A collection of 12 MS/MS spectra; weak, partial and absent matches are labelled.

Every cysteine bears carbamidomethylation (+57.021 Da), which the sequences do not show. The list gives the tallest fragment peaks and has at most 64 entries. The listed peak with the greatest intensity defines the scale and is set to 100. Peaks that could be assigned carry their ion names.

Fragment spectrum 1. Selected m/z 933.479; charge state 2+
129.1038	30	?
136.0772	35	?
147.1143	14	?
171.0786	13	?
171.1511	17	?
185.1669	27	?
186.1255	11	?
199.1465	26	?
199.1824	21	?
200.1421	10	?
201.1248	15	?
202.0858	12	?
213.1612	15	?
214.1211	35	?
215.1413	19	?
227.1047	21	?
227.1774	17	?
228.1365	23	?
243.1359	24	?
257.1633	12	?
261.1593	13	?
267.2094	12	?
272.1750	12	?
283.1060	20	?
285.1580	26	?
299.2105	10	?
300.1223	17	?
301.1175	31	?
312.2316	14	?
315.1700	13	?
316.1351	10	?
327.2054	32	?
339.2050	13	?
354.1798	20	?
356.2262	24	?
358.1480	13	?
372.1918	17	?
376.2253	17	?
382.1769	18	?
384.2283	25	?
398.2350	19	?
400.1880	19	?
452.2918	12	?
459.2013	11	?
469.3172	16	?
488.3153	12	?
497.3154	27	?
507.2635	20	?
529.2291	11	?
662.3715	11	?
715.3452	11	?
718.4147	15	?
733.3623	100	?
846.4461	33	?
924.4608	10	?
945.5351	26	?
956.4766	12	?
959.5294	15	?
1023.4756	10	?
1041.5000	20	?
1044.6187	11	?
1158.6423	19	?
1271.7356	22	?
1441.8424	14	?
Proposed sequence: not identified
Measured neutral mass: 1864.943 Da

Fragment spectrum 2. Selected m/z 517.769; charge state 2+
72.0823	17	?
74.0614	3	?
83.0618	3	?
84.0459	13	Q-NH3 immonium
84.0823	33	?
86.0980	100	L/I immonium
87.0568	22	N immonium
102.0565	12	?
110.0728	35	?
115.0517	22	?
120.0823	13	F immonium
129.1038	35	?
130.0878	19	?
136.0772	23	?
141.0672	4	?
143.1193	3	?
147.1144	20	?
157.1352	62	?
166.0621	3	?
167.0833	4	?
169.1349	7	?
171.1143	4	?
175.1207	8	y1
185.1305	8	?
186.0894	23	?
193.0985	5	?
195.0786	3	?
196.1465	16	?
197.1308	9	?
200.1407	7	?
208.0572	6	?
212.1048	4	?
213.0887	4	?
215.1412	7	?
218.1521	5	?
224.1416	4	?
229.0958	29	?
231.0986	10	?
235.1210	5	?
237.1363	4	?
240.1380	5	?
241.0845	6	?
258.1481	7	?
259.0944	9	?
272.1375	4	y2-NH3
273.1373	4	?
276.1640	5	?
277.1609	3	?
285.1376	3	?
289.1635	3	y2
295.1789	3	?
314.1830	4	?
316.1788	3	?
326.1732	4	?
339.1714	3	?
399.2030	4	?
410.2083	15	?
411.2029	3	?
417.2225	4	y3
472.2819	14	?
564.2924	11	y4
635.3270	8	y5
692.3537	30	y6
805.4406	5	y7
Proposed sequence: [Acetyl]-ANLGAFQNR via the M+2 peak
Reliability: moderate
Other possibilities: [Acetyl]-AN[Deamidated]LGAFQNR via the M+1 peak - very low
Measured neutral mass: 1033.523 Da (M+2 peak)

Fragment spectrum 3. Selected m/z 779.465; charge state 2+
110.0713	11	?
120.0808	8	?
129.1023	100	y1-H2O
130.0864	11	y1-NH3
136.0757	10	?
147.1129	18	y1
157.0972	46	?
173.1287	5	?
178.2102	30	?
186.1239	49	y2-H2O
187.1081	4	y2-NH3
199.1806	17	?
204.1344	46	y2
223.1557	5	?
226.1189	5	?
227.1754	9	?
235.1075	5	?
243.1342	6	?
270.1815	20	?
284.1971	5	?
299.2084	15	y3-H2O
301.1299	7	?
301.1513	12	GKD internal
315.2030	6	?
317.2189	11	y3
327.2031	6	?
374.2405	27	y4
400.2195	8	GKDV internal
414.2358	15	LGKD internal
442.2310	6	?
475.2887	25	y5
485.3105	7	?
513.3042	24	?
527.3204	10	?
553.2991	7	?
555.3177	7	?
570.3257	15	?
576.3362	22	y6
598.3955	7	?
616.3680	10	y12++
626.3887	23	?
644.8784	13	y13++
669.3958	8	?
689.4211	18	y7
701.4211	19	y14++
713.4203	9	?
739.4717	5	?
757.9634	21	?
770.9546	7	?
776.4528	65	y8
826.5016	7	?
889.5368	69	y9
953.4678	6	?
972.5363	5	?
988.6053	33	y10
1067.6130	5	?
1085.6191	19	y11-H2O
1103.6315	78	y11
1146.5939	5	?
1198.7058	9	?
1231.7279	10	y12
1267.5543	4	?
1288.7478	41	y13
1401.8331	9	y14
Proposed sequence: [Acetyl]-ILGKDVISLTTGIGK via the M+1 peak
Reliability: high
Elemental formula: C70H125N17O22
Intensity explained: 65%
Bond coverage: 14 of 14
Measured neutral mass: 1556.915 Da (M+1 peak)

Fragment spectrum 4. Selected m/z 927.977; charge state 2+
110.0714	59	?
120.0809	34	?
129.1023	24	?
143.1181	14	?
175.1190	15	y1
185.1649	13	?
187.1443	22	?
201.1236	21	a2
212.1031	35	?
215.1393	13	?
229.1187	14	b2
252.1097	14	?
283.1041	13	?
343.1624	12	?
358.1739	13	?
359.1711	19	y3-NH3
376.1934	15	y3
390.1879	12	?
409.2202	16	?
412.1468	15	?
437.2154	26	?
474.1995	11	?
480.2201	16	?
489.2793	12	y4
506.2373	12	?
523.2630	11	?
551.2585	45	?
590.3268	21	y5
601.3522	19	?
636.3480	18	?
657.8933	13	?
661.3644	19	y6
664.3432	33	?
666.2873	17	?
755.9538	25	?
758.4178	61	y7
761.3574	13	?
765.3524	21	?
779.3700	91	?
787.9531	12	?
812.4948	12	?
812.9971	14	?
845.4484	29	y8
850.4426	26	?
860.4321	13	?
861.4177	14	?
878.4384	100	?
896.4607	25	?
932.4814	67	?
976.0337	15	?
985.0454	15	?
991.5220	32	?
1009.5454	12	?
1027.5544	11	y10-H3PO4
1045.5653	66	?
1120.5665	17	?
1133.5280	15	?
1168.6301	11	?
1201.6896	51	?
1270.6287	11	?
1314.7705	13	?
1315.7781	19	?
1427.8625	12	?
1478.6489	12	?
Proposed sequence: DIM[Oxidation]LIKLS[Phospho]SPATLNSR
Reliability: high
Elemental formula: C76H136N21O28PS
Intensity explained: 16%
Bond coverage: 8 of 15
Measured neutral mass: 1853.939 Da

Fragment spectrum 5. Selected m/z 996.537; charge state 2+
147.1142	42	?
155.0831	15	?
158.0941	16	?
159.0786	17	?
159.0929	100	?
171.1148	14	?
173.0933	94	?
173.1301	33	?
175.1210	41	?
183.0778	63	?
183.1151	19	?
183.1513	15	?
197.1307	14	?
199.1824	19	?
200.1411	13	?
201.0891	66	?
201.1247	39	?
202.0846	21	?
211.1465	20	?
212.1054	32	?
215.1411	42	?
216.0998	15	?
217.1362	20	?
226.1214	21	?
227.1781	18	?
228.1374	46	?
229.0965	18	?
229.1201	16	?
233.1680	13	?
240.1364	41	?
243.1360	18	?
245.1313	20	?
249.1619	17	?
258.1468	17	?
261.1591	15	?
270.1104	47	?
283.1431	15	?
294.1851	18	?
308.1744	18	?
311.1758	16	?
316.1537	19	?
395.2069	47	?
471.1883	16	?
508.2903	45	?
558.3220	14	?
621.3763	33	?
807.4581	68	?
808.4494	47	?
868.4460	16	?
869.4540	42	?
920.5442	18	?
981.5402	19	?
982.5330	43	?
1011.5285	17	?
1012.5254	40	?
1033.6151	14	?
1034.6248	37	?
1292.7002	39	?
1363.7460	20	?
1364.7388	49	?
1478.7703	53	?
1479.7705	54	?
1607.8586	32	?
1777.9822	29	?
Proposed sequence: not identified
Measured neutral mass: 1991.059 Da

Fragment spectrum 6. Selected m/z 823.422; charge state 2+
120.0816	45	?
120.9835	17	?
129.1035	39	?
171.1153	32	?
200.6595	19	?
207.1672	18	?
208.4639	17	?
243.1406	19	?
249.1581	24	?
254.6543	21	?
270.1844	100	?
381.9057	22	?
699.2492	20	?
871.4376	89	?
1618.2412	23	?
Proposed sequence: no reliable match
Measured neutral mass: 1644.829 Da

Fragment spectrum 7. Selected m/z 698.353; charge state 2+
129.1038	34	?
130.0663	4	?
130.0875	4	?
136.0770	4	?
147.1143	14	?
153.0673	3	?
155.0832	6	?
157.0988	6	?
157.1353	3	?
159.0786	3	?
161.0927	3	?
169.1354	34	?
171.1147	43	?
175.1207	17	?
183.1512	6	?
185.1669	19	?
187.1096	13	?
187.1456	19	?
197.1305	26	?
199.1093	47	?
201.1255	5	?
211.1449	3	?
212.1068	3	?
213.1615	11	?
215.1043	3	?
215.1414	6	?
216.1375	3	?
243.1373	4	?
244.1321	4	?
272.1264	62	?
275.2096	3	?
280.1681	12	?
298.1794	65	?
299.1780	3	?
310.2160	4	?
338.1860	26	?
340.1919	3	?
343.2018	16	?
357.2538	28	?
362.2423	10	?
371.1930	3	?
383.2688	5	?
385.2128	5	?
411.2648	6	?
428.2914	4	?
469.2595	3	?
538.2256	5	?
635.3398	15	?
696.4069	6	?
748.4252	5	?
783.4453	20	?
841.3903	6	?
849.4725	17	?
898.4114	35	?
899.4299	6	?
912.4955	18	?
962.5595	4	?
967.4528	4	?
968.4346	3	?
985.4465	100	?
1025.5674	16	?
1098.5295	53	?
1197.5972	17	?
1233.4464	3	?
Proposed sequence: no peptide assigned
Measured neutral mass: 1394.691 Da

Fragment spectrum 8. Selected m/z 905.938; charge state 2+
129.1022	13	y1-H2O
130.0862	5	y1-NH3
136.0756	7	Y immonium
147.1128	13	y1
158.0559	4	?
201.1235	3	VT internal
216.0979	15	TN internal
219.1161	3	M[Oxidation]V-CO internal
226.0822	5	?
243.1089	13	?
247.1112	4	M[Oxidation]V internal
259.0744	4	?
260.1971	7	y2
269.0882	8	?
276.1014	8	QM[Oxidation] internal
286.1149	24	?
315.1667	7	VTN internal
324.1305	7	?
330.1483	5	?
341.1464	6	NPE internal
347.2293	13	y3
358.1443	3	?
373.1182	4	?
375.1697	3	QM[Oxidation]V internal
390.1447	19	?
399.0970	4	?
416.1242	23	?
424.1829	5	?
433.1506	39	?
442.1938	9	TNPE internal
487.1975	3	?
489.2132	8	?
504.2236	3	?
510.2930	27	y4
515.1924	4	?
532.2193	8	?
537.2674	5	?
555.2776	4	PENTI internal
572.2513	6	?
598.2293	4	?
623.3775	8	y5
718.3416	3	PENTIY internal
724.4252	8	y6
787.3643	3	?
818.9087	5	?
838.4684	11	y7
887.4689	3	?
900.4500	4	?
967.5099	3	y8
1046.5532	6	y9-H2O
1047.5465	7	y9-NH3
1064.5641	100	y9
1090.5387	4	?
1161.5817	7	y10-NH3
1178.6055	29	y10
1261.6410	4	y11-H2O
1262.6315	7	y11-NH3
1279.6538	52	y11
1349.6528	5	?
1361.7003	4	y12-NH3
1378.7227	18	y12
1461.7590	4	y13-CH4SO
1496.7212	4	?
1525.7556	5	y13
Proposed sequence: [Acetyl]-N[Deamidated]QM[Oxidation]VTNPENTIYSIK
Reliability: low
Other possibilities: [Acetyl]-NQ[Deamidated]M[Oxidation]VTNPENTIYSIK - low
Measured neutral mass: 1809.861 Da

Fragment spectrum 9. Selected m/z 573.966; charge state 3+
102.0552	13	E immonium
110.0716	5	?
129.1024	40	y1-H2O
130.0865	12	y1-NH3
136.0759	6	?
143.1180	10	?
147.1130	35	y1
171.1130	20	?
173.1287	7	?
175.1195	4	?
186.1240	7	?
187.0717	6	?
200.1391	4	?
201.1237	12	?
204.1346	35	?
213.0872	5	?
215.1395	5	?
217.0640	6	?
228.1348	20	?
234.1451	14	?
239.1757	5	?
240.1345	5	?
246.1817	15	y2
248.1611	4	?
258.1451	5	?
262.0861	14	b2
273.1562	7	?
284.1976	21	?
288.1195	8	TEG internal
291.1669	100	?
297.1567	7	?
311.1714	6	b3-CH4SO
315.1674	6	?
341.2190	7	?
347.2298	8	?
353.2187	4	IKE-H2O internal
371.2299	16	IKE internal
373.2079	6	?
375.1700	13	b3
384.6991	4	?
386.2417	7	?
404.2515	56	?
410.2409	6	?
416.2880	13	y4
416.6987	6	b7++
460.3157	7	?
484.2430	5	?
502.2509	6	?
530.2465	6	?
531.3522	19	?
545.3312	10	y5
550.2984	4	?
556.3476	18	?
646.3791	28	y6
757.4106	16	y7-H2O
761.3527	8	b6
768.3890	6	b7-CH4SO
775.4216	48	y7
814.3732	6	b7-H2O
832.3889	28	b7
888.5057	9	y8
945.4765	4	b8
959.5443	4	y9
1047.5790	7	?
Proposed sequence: M[Oxidation]NIKEEAIETEGIVK
Reliability: very high
Elemental formula: C73H126N18O27S
Intensity explained: 43%
Bond coverage: 10 of 14
Measured neutral mass: 1718.876 Da

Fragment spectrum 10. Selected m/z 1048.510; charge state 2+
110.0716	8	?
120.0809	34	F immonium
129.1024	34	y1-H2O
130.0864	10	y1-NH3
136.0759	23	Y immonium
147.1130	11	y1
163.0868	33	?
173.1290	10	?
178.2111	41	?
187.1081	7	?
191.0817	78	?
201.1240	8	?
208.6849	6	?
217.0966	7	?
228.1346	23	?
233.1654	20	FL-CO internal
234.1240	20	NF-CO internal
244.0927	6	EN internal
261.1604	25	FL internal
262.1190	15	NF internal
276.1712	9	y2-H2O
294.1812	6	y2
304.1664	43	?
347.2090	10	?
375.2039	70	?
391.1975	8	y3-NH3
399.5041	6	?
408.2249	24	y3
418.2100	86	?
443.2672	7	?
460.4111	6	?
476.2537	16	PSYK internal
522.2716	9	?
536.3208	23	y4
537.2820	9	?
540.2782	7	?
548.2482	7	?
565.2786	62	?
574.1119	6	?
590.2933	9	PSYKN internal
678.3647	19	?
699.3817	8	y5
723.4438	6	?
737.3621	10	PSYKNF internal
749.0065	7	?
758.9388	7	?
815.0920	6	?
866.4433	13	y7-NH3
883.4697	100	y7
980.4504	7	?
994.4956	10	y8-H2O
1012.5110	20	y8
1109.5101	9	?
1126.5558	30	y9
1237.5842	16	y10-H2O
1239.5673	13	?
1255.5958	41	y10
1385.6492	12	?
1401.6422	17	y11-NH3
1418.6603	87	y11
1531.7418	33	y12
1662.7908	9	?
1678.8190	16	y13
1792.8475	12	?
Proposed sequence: [Acetyl]-FIN[Deamidated]FLYENEPSYKNFK
Reliability: very high
Elemental formula: C101H138N20O29
Intensity explained: 52%
Bond coverage: 12 of 15
Measured neutral mass: 2095.005 Da

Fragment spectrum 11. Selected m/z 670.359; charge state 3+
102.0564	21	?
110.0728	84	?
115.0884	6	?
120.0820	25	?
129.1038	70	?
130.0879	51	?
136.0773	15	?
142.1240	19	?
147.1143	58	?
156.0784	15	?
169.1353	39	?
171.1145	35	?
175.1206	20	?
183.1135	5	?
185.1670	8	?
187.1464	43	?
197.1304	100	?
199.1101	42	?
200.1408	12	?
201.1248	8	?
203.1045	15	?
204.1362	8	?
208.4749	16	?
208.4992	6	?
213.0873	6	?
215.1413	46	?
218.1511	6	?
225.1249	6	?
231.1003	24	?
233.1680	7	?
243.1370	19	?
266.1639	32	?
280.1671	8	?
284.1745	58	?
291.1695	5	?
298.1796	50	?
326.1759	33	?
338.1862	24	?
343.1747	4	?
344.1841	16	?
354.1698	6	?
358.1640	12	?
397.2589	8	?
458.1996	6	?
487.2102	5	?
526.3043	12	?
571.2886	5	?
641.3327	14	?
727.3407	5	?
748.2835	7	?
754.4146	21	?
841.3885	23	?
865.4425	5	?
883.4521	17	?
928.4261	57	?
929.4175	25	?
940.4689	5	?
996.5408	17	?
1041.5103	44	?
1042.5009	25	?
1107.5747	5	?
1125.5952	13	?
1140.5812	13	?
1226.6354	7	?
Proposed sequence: unknown
Measured neutral mass: 2008.055 Da

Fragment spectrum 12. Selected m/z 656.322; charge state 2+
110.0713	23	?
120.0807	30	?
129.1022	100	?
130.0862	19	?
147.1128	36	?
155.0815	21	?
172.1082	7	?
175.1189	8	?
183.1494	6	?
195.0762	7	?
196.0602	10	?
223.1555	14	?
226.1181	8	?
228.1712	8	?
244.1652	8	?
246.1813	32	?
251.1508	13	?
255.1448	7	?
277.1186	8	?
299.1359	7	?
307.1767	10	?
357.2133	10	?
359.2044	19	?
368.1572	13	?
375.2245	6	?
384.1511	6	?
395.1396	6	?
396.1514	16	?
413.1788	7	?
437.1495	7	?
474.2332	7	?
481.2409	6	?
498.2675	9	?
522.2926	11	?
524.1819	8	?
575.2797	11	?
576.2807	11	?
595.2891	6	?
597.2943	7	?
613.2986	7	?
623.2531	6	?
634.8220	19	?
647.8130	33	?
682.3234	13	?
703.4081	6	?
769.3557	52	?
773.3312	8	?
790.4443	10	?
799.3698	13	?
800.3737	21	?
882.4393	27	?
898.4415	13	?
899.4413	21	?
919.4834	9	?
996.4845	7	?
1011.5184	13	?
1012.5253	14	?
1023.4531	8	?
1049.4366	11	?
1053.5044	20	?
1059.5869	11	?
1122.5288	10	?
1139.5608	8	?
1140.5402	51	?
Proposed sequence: no peptide assigned
Measured neutral mass: 1310.629 Da

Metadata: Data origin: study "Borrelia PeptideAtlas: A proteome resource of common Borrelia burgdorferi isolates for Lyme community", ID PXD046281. The analysed material came from Borreliella burgdorferi. Proteome resource for common Borrelia burgdorferi isolates, built from total proteome, secretome and membrane proteome datasets of laboratory and infective isolates grown under different conditions. These runs cover B31 in stationary phase, surface-biotinylated membrane proteome of B31-5A4, and a high pH fractionated total proteome of B31-5A4.